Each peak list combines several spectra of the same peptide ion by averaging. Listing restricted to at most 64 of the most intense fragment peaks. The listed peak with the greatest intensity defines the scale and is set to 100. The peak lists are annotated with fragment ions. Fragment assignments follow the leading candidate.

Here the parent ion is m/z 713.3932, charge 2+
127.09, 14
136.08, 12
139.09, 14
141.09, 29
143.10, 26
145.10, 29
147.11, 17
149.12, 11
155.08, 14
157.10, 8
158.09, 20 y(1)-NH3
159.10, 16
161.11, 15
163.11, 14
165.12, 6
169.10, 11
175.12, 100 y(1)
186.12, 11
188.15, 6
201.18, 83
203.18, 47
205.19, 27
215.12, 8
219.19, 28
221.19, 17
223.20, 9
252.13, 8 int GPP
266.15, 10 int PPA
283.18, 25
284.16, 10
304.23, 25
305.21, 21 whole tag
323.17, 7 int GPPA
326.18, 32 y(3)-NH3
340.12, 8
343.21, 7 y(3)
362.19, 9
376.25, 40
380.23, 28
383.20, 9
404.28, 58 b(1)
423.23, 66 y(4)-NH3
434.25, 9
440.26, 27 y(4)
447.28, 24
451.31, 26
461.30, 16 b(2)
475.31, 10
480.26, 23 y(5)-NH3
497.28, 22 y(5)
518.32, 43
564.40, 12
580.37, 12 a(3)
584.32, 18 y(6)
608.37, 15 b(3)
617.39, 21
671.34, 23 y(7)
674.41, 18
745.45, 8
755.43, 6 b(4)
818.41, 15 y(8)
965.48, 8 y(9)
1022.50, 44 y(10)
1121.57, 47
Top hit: (+304.21)-VGFFSSGPPAR (confidence 99%)
Elemental formula: C59[13C]7H100N17[15N]O17; Calculated monoisotopic mass: 1424.7719 Da; Matched intensity: 40%; Bond coverage: 9 of 10; Source protein: Aminomethyltransferase, mitochondrial (GDCST, O65396); Position in protein: 326-336

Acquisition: The biological source of the sample is Arabidopsis thaliana. Fragmentation mode: HCD.